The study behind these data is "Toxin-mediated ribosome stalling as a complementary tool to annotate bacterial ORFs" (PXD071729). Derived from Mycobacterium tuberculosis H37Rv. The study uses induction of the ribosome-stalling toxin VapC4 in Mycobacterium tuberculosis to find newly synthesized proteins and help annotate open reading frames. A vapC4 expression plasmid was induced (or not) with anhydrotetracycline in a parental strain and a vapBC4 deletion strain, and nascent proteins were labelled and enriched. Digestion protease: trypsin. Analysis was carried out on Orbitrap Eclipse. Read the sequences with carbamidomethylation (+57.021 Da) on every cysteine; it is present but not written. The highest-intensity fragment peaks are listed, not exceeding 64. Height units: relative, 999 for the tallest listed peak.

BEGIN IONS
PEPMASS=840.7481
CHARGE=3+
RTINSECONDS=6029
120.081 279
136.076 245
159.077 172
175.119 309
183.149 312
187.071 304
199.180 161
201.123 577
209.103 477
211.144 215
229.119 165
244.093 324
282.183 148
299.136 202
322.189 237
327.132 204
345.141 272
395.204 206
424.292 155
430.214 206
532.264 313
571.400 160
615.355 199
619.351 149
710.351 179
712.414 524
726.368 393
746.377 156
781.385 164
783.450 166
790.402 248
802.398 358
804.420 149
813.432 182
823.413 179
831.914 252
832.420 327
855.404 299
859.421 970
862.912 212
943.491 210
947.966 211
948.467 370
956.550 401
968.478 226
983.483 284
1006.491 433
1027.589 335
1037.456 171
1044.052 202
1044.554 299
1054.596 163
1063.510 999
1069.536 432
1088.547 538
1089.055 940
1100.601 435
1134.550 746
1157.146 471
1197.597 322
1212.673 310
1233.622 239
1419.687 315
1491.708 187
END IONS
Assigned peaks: y11 (1063.51); y9 (859.42); y23 2+ iso1 (1089.06); y12 (1134.55); internal EV-CO (201.12); y23 2+ (1088.55); y10 (1006.49); y20 2+ iso1 (948.47); y8 (802.40); b3 (244.09); y15 (1419.69); y4 (532.26); internal PL-CO (183.15); y1 (175.12); b2 (187.07); y21 2+ (983.48); imm F (120.08); b4 (345.14); imm Y (136.08); y13 (1233.62); internal PL (211.14); y18 2+ (862.91); y20 2+ (947.97); y3 (395.20); y9 2+ (430.21); b4-H2O (327.13); internal PLAGLY (615.36); y15 2+ (710.35); a2 (159.08); internal EV (229.12); y17 2+ (781.39); internal PLA (282.18)
Peptide call: ADGTPLAGLYAAGEVAGFGGGGVHGYR, 99%
Modified residues: none; Elemental formula: C112H166N32O35; Calculated monoisotopic mass: 2519.2193 Da; Mass error: +1.2 ppm; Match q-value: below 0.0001; Source protein: KsdD-like steroid dehydrogenase Rv0785 (Rv0785, P71838); Location: 514-540; Residues whose order the peaks leave open: A1-D2, P5-L6, G8-L9, G13-E14, G20-V23, G25-Y26